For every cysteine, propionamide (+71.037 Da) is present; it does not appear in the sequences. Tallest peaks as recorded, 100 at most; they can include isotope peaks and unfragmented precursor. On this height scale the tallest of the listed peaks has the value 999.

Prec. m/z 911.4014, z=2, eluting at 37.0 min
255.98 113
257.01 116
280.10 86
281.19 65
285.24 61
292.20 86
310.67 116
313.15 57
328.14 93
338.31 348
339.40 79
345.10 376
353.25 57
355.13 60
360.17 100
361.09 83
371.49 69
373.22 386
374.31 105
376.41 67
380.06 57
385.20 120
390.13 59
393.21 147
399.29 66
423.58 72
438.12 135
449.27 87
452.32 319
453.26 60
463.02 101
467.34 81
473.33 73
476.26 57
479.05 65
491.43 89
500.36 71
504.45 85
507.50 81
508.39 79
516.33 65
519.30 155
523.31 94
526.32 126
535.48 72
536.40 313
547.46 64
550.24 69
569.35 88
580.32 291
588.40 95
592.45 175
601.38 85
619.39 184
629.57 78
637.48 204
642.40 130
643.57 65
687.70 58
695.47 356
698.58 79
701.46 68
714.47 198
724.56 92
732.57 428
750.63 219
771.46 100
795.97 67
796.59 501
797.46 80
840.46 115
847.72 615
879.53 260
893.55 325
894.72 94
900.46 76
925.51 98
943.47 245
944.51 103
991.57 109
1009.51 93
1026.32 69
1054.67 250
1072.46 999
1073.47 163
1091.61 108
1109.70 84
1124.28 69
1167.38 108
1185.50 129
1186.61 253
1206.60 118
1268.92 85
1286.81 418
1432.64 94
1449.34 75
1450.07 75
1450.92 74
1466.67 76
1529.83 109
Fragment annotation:
  1072.46 y8
  796.59 y6
  732.57 b7-H2O
  1286.81 y10
  373.22 b4
  695.47 y5
  338.31 y2
  452.32 y3
  536.40 b5
  580.32 y4
  879.53 b8
  943.47 y7
  750.63 b7
  637.48 b6
  619.39 b6-H2O
  1073.47 y8 M+1
  1185.50 y9
  374.31 b4 M+1
  944.51 y7 M+1
  925.51 y7-H2O
  1432.64 y11-NH3
  1109.70 b10-H2O
  797.46 y6 M+1
  1466.67 b13-H2O
  453.26 y3 M+1
  355.13 b4-H2O
Match: DTGVYTIEM(+15.99)TDQNYR (almost certain)
Mass error: -0.2 ppm
Matched intensity: 45%
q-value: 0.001
Protein: Cell adhesion molecule CEACAM2 (Ceacam2, Q925P2)
Position in protein: 116-130
Organism: Mus musculus
Measured neutral mass: 1820.788 Da

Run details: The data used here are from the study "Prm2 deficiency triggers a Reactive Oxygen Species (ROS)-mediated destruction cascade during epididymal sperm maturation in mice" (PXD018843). The analysed material came from Mus musculus. Peptides were generated by digestion with trypsin. Instrument used: LTQ Orbitrap Elite. Fragmentation used: CID. Fragment masses are of low resolution, good to about 0.5 m/z.